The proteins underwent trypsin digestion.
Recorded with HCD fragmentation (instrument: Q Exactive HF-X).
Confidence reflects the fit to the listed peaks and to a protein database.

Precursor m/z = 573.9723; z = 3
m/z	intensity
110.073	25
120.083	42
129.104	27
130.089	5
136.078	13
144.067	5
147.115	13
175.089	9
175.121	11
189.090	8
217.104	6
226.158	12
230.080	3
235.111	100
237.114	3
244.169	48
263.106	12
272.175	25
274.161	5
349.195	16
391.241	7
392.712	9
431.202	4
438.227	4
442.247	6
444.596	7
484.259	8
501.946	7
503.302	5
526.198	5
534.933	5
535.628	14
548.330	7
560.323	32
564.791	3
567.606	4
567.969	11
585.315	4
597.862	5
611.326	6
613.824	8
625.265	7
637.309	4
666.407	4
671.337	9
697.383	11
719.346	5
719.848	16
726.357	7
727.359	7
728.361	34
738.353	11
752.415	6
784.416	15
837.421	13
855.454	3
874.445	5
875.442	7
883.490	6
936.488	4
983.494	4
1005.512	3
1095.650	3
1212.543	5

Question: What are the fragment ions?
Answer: 175.121 [y1] | 503.302 [y4] | 560.323 [y5] | 697.383 [y6] | 349.195 [y6²⁺] | 784.416 [y7] | 392.712 [y7²⁺] | 883.490 [y8] | 442.247 [y8²⁺] | 1095.650 [y10] | 548.330 [y10²⁺] | 597.862 [y11²⁺] | 752.415 [y14²⁺] | 501.946 [y14³⁺] | 535.628 [y15³⁺] | 526.198 [b5] | 625.265 [b6] | 738.353 [b7] | 837.421 [b8] | 936.488 [b9] | 1005.512 [b10-H2O] | 189.090 [a2] | 567.969 [precursor-H2O³⁺] | 110.073 [immonium H]

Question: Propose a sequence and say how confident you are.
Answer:
- DTGDHVLVVSHGNTIR 99%